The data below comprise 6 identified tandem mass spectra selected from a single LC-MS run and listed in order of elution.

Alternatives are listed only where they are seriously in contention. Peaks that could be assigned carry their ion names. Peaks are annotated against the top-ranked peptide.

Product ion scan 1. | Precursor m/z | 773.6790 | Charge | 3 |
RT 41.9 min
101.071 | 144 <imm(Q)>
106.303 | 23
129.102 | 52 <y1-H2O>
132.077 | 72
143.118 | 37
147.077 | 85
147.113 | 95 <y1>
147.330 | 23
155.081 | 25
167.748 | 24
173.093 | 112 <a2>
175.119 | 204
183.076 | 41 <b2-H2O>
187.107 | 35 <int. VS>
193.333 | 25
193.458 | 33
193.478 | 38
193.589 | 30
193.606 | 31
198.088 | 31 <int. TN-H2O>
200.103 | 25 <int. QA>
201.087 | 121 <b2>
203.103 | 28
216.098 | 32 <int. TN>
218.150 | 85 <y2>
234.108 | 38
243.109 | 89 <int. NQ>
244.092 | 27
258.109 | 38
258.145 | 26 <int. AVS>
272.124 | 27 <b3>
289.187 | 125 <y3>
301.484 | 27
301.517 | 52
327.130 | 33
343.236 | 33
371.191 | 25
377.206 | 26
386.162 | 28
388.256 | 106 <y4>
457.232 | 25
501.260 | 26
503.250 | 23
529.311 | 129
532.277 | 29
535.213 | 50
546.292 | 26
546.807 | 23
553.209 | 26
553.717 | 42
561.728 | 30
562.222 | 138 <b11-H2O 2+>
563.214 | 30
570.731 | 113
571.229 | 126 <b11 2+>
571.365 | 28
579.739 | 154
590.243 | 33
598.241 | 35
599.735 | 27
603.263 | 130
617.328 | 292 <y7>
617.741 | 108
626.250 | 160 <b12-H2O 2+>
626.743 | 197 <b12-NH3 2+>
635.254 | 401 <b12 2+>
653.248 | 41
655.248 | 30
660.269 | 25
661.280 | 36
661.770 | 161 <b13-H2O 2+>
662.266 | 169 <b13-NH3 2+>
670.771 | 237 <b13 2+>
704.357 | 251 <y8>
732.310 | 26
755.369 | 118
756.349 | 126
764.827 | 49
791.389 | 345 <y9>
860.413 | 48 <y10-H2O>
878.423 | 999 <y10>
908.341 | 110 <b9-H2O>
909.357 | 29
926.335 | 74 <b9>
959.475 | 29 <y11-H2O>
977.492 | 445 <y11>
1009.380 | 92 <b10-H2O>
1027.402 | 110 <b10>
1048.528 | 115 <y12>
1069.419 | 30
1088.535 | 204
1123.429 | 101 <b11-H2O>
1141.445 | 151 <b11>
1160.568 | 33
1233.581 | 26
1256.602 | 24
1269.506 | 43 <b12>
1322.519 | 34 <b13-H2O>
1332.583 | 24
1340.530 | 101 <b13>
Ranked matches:
1. EAAGSEHDETNQAVSSSGGDVAAK picked at isotope +2, 99%
Bonds covered: 15 of 23
Order not shown by the fragments: E1-A2, G4-E9, G18-D20

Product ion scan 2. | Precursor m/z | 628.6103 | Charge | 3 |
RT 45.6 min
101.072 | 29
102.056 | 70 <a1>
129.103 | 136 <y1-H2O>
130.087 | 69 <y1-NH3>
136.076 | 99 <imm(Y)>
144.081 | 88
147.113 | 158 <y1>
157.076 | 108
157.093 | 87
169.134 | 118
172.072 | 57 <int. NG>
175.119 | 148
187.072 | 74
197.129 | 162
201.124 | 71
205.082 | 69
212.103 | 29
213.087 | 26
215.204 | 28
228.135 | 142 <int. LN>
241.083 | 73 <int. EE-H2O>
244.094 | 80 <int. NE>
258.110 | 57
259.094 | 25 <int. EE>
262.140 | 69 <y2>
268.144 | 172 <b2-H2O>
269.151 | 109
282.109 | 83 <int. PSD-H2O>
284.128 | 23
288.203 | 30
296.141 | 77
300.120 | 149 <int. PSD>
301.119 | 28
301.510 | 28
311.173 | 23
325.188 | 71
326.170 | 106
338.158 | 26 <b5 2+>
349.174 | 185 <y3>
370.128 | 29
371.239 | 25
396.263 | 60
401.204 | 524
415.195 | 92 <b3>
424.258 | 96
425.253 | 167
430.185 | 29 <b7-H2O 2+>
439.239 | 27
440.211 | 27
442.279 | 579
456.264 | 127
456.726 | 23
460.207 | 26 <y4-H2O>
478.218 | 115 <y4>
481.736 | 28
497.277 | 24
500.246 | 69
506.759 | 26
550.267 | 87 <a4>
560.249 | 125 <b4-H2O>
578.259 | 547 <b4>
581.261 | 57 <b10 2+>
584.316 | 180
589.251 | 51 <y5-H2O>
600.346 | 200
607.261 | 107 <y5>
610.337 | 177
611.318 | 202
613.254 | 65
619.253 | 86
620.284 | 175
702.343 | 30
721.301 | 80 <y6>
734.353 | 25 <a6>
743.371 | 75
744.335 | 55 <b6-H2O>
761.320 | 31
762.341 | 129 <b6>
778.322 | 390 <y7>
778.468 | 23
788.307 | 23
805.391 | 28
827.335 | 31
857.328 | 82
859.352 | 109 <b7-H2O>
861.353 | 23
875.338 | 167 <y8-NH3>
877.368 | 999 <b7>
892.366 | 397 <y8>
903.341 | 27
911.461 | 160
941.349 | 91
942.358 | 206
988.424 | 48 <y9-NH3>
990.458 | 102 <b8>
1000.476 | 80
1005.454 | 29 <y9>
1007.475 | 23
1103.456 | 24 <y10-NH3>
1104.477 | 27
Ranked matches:
1. EREYPSDLNGNEESDK picked at isotope +2, 99%
Bonds covered: 13 of 15
Order not shown by the fragments: E1-E3

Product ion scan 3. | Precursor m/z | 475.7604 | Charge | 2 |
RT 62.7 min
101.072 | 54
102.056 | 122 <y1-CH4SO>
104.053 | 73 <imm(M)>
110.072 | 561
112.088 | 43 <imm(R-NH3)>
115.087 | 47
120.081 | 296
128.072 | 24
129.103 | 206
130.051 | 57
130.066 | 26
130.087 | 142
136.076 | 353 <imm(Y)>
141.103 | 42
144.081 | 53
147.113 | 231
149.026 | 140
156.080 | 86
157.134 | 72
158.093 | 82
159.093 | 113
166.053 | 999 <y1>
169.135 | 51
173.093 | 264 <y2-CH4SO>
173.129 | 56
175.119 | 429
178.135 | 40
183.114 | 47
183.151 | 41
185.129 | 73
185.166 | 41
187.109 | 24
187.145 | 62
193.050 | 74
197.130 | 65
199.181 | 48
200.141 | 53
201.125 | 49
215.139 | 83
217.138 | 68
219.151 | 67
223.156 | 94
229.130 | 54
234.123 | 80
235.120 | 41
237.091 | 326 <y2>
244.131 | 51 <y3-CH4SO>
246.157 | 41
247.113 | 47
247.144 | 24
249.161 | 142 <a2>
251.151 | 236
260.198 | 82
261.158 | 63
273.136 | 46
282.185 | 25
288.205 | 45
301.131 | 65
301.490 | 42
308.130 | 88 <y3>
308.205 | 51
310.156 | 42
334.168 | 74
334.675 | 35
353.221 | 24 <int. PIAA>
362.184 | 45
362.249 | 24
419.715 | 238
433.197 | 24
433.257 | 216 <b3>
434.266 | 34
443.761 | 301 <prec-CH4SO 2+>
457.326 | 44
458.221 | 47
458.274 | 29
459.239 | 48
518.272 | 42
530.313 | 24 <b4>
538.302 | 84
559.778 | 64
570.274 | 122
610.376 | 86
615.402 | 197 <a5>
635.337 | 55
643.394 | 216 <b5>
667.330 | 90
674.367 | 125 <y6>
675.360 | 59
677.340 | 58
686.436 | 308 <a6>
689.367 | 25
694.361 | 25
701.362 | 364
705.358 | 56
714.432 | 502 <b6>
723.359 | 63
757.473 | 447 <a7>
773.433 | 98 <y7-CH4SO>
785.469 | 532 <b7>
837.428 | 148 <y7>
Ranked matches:
1. LYRPIAAM(+15.99), 99%
Precursor error: +0.8 ppm
Bonds covered: 7 of 7
Order not shown by the fragments: none

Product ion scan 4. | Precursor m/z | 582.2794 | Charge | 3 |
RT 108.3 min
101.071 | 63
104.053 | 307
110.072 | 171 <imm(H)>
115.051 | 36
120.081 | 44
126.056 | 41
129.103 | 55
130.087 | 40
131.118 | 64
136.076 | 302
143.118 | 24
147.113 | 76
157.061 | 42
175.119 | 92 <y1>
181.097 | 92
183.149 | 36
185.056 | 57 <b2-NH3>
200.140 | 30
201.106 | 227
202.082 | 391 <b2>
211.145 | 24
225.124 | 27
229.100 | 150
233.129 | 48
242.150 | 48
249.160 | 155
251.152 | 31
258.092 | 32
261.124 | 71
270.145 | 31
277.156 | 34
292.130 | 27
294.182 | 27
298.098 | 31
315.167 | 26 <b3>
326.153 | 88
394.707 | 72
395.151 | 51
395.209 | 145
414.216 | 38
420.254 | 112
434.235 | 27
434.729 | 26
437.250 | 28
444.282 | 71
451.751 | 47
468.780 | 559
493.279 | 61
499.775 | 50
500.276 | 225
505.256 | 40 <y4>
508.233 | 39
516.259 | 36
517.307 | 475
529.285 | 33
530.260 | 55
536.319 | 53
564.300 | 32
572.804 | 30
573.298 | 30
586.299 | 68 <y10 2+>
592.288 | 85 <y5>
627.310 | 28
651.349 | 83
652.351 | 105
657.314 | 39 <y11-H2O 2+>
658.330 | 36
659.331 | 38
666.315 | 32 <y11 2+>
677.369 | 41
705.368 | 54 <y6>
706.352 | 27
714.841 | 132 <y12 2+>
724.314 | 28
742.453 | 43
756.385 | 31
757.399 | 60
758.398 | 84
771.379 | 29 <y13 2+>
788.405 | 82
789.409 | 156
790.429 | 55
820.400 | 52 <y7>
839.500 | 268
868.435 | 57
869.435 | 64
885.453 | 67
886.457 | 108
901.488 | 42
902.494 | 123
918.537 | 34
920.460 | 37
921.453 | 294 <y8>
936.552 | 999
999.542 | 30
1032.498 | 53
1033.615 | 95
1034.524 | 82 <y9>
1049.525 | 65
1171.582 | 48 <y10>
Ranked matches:
1. SNIPC(+57.02)HLTDISC(+57.02)GLR picked at isotope +2, 90%
Bonds covered: 11 of 14
Order not shown by the fragments: S1-N2, C12-L14

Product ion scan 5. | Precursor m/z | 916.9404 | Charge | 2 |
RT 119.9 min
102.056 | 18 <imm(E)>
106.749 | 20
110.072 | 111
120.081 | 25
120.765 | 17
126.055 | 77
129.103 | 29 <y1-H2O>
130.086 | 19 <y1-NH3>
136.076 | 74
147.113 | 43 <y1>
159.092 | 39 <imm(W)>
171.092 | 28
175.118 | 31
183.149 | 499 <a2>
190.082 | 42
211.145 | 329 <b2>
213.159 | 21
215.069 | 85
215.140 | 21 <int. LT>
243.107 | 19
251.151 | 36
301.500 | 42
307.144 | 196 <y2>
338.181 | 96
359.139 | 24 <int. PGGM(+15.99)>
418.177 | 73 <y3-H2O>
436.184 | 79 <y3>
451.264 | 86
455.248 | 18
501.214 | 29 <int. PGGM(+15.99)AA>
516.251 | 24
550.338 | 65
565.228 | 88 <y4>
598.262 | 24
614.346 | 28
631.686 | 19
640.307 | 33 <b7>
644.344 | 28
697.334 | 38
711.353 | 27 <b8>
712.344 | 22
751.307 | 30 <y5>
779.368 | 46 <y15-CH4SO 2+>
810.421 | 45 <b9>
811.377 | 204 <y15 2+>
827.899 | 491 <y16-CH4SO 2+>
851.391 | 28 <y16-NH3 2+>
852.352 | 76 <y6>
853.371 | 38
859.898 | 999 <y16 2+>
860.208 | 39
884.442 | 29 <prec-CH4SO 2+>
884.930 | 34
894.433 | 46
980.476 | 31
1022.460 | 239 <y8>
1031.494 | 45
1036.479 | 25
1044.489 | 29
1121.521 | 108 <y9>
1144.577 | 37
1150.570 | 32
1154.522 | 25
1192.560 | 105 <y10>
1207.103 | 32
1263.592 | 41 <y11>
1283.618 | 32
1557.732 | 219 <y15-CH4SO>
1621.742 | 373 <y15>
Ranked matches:
1. LPPGGM(+15.99)AAVGLTWEEC(+57.02)K picked at isotope +1, 99%
Bonds covered: 12 of 16
Order not shown by the fragments: P3-M6, G10-L11

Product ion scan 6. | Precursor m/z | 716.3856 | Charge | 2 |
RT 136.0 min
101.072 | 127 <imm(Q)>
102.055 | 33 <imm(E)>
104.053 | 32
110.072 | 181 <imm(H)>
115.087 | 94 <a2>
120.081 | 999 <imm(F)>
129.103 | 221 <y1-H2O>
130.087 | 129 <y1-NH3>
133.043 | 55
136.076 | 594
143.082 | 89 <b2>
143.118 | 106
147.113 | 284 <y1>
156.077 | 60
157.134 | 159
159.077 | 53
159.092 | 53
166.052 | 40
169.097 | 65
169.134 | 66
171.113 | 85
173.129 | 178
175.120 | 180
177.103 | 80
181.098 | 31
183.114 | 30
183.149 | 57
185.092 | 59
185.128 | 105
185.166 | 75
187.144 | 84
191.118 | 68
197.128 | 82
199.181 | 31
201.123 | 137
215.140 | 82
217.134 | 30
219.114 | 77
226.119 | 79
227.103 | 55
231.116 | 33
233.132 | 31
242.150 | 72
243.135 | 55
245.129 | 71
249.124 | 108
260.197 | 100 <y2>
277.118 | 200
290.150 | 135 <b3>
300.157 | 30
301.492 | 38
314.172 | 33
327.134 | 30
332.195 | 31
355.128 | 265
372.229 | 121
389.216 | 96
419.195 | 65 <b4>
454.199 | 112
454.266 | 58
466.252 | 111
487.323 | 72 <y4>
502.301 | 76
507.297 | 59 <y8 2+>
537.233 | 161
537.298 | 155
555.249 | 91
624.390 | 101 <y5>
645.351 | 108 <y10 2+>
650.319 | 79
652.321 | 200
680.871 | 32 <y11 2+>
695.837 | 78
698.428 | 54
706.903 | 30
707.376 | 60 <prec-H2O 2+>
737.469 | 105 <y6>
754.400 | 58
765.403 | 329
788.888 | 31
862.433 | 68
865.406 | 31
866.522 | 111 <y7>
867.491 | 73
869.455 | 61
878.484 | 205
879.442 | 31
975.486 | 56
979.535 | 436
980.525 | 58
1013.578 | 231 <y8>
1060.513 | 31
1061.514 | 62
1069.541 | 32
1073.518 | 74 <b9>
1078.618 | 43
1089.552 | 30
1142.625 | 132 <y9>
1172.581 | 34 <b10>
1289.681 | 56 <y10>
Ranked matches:
1. AAFEFELHQVIK, 99%
Precursor error: +0.6 ppm
Bonds covered: 11 of 11
Order not shown by the fragments: none

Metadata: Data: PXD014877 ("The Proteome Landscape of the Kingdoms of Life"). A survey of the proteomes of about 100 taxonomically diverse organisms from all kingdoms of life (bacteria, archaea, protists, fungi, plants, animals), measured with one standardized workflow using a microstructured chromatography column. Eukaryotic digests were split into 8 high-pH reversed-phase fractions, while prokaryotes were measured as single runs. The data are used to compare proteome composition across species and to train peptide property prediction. Recorded for this sample: organism: Gallus gallus; fraction: high-pH fraction 7. Proteolysis: trypsin. Instrument: Q Exactive; fragmentation: HCD.